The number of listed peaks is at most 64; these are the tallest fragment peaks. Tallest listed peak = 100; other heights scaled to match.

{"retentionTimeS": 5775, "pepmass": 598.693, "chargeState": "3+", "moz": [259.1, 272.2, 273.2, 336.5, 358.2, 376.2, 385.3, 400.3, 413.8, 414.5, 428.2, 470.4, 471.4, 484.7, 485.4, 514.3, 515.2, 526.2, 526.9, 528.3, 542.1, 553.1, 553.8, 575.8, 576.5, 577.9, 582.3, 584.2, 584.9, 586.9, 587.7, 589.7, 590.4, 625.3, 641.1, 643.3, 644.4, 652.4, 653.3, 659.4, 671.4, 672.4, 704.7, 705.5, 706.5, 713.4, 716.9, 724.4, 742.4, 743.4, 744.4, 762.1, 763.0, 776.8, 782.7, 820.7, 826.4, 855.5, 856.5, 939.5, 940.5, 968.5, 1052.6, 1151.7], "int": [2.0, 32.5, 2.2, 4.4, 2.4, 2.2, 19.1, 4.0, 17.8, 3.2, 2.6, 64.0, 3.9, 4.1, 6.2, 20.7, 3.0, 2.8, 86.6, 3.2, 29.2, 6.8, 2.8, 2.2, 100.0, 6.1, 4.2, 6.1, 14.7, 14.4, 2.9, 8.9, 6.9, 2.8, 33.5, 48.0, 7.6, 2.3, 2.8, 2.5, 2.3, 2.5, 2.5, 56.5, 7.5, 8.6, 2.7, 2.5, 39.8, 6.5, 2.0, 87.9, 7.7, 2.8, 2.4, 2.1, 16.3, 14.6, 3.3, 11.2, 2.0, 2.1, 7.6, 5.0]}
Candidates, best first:
* [TMT6plex]-AVPSELLLVEEIPR: very high
Mods: a TMT 6/10/11-plex tag on the N-terminus
Molecular formula: C79[13C]4H141N18[15N]O24
Bond coverage: 9 of 13
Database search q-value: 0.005
Species: Mus musculus
Fragment annotation: 272.2 [y2] | 385.3 [y3] | 400.3 [b2] | 413.8 [b6^2+] | 428.2 [y7^2+] | 470.4 [b7^2+] | 484.7 [y8^2+] | 514.3 [y4] | 515.2 [y4 iso1] | 526.9 [b8^2+] | 576.5 [b9^2+] | 625.3 [y5-H2O] | 641.1 [b10^2+] | 643.3 [y5] | 644.4 [y5 iso1] | 705.5 [b11^2+] | 713.4 [b5] | 724.4 [y6-H2O] | 742.4 [y6] | 743.4 [y6 iso1] | 762.1 [b12^2+] | 826.4 [b6] | 855.5 [y7] | 856.5 [y7 iso1] | 939.5 [b7] | 940.5 [b7 iso1] | 968.5 [y8] | 1052.6 [b8] | 1151.7 [b9]

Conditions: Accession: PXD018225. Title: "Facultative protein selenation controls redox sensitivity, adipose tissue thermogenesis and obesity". The sample analysed here came from Mus musculus. The study developed a mass spectrometric method to detect selenium incorporated into proteins in place of sulfur, focusing on thermogenic adipose tissue in mice. It examined facultative selenocysteine incorporation at cysteine sites such as UCP1 C253 and the effect of dietary selenium supplementation. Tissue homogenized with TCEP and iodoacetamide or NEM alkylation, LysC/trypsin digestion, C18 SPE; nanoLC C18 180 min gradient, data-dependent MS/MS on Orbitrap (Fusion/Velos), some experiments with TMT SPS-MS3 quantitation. enzyme=trypsin. Fragment spectra were generated by CID and measured on LTQ Orbitrap Velos. MS2 resolution: low (0.5 m/z tolerance).